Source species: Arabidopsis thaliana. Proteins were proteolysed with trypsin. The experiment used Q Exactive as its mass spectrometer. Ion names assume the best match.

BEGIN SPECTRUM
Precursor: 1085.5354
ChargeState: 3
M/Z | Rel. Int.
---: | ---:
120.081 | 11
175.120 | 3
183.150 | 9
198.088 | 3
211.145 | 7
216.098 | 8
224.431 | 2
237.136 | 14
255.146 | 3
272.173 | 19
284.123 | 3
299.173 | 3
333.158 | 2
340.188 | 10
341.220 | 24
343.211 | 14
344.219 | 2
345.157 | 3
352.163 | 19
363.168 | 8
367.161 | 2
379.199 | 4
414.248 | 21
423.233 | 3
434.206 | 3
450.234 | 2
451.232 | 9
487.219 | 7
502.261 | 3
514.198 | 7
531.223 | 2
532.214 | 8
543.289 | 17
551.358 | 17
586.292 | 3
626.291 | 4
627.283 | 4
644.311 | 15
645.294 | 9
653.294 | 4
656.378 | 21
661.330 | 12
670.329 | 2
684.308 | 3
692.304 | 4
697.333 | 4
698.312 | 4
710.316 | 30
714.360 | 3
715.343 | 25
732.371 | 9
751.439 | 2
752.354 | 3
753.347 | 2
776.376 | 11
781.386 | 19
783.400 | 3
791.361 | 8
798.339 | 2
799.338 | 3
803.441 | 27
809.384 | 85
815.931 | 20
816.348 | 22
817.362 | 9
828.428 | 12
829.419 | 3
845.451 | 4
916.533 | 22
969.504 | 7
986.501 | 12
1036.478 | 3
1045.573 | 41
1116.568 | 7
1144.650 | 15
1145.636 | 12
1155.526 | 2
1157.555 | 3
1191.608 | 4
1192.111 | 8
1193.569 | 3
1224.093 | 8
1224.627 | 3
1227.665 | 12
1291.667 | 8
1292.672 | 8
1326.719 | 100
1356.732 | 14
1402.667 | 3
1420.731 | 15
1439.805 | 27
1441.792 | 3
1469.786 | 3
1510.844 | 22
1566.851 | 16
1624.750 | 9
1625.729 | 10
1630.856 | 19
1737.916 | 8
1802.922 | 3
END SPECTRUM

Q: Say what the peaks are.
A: 120.081 is imm F, 175.120 is y1, 183.150 is int(PL-CO), 211.145 is int(PL), 237.136 is b2, 255.146 is y2-NH3, 272.173 is y2, 284.123 is int(PEG), 340.188 is int(PLE), 343.211 is y3, 352.163 is b3, 414.248 is y4, 451.232 is b4, 532.214 is int(PEGTM[+15.9949]), 543.289 is y5, 586.292 is int(PLEM[+15.9949]V), 645.294 is int(PEGTM[+15.9949]L), 653.294 is b6, 656.378 is y6, 692.304 is b7-H2O, 710.316 is b7, 781.386 is a8, 791.361 is b8-H2O, 803.441 is y7, 809.384 is b8, 815.931 is y14(2+), 916.533 is y8, 1045.573 is y9, 1144.650 is y10, 1291.667 is y11, 1292.672 is y11 iso1, 1356.732 is y12-CH4SO, 1402.667 is y26(2+), 1420.731 is y12, 1566.851 is y14-CH4SO, 1624.750 is b16, 1630.856 is y14, 1737.916 is y16-CH4SO

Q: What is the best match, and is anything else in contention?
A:
1) VHDVSDGVPEGTM[+15.9949]LGNPLEM[+15.9949]VELFLEAAPR, 0.99

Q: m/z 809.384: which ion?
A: Assignment for m/z 809.384: b8, i.e. the first 8 residues (VHDVSDGV), charge 1+.

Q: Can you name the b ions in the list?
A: b2, b3, b4, b6, b7, b8 and b16.

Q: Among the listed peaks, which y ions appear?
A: y1, y2, y3, y4, y5, y6, y7, y8, y9, y10, y11, y12, y14 and y26.